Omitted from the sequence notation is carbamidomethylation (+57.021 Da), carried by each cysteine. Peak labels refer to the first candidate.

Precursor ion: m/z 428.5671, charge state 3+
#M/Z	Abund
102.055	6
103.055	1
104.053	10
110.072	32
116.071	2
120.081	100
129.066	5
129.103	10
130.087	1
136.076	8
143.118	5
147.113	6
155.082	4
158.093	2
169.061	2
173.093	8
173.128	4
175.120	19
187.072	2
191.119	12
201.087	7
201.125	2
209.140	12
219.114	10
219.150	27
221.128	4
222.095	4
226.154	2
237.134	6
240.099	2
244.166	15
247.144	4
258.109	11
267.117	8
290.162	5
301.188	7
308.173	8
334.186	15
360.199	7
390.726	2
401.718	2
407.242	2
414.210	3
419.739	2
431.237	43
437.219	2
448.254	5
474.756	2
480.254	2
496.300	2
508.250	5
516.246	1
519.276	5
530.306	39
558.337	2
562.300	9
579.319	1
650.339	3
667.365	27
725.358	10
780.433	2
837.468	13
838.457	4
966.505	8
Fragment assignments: y1 +R (175.12); y3 +GQ (360.20); y4 +A (431.24); y5 +V (530.31); y6 +H (667.37); y6 2+ (334.19); y7 +L (780.43); y7 2+ (390.73); y8 +G (837.47); y9 +E (966.51); y10 2+ +A (519.28); b2 +VF (247.14); y1-NH3 (158.09); y4-NH3 (414.21); y6-NH3 (650.34); y9-H2O 2+ (474.76); a2 (219.15); int AG (129.07); int EG-H2O (169.06); int AE-CO (173.09); int EG (187.07); int FA-CO (191.12); int AE (201.09); int HV-CO (209.14); int FA (219.11); int HV (237.13); int AEG-H2O (240.10); int AEG (258.11); int GLH (308.17); int GLHV (407.24); immonium E (102.06); immonium H (110.07); immonium F (120.08)
Best candidate: VFAEGLHVAGQR, high, 99%
Elemental formula: C57H90N18O16; Precursor mass error: +1.0 ppm; Explained intensity: 75%; Protein match: Profilin (NCU06397, V5IQ46); Protein positions: 63-74; Species: Neurospora crassa; Observed mass: 1282.679 Da; Order not fixed by the main ion series: V1-F2, G10-Q11

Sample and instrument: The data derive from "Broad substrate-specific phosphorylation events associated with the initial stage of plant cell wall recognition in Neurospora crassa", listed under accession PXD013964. The material is from Neurospora crassa. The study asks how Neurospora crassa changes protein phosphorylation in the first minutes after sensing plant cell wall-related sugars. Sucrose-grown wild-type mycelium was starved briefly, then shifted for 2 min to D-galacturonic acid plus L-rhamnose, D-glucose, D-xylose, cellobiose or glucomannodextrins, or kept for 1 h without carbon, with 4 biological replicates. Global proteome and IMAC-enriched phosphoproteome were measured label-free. Experimental condition: strain: FGSC 2489; genotype: wild type; medium: Vogel's salts, pre-grown on 2% sucrose; treatment: D-xylose; dose: 2 mM; time: 2 minute. Digestion protease: trypsin. MS used: Q Exactive.